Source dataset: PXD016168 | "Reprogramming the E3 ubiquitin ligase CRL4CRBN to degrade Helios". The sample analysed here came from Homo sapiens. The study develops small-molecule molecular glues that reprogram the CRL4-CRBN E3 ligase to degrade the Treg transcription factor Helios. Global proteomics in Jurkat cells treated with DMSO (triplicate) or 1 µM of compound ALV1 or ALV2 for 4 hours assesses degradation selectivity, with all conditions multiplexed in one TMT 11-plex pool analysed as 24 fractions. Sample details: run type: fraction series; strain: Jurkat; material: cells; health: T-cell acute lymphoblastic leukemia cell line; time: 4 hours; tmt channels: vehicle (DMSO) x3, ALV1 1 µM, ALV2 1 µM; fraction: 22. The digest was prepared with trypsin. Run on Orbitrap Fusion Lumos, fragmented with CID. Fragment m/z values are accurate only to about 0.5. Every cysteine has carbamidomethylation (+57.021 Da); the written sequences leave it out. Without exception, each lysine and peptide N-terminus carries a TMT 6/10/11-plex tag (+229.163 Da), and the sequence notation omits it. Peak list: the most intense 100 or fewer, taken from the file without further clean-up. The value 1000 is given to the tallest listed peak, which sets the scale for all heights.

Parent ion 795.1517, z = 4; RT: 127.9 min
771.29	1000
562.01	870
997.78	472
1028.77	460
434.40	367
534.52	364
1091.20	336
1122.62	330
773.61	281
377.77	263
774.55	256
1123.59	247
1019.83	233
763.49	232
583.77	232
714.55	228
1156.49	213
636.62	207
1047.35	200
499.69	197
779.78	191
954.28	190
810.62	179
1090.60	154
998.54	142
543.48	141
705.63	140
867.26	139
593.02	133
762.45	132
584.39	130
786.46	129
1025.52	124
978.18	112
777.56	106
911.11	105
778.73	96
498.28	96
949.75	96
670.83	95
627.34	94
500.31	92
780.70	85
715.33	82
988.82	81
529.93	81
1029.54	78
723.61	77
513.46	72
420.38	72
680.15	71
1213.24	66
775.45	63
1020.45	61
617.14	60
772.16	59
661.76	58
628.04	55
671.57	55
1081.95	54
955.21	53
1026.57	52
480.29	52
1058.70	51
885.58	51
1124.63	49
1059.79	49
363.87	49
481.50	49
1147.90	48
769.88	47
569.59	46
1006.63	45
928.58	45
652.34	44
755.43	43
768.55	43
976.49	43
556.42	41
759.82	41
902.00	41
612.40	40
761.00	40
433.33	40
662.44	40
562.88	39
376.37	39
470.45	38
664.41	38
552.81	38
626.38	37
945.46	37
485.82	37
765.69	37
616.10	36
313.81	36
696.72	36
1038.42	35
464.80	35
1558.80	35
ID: MHAGQLMSVSSSLPIEGTPPPQM[Oxidation]PHFR
Chance of being right: 0.99
Calculated monoisotopic mass: 3176.5772 Da
Backbone bonds with an ion: 16 of 26
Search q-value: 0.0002
Protein match: 3'-5' exoribonuclease 1 (ERI1, Q8IV48)
Location: 322-348
Taxon: Homo sapiens
Measured neutral mass: 3176.578 Da
Order not shown by the fragments: M1-H2, A3-G4, S11-L13, P14-I15, P21-M23, P24-R27
Marked peaks: 562.01 is y9++ | 997.78 is y18++ | 1028.77 is b18++ | 434.40 is b6++ | 1122.62 is y9 | 377.77 is b5++ | 1123.59 is y9 13C | 1156.49 is y21++ or a9 | 636.62 is b10++ or y17+++ | 1047.35 is y19++ | 499.69 is b7++ | 779.78 is b13++ | 954.28 is y17++ | 810.62 is y14++ | 1090.60 is y20++ | 543.48 is b8++ | 705.63 is y12++ | 867.26 is y15++ or b6 | 593.02 is b9++ | 1025.52 is y8 | 978.18 is b17++ | 498.28 is b2 | 949.75 is b16++ | 1026.57 is y8 13C | 480.29 is b2-H2O | 928.58 is y7 | 556.42 is y4 | 626.38 is b4 | 313.81 is b4++ | 1558.80 is b13